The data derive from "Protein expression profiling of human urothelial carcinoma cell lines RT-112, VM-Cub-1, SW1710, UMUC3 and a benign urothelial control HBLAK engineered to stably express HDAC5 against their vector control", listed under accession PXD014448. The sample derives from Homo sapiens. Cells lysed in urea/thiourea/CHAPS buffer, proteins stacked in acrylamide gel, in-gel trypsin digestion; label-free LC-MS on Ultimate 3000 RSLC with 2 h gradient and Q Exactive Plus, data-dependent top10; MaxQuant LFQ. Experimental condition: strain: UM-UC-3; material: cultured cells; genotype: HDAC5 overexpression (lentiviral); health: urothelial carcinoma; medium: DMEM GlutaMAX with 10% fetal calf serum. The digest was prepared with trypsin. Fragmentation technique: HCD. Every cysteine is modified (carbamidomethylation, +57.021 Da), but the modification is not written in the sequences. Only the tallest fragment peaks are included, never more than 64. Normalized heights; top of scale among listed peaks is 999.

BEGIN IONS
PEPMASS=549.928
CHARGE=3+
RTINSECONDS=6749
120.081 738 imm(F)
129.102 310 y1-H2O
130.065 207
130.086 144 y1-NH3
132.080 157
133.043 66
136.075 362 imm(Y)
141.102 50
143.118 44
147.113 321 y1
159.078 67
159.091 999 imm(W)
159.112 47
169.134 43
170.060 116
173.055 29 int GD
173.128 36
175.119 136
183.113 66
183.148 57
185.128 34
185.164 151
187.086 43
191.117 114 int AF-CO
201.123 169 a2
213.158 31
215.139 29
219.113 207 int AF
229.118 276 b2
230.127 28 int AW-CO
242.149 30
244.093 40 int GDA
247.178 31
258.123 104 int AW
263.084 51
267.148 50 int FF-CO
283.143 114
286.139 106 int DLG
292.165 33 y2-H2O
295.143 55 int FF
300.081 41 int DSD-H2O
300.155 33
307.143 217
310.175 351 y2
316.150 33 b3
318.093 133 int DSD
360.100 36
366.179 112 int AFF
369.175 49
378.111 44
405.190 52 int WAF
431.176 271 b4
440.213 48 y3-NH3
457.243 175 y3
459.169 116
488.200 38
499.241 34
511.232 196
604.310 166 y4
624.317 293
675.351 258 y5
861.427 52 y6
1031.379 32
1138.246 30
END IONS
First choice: IDSDLGDAWAFFYK
ID confidence: 0.99
Modified residues: none; Cleavages seen: 9 of 13; From protein: Pre-mRNA-processing factor 6 (PRPF6, O94906); Taxon: Homo sapiens; Neutral mass: 1646.762 Da; Order not shown by the fragments: I1-D2, L5-A8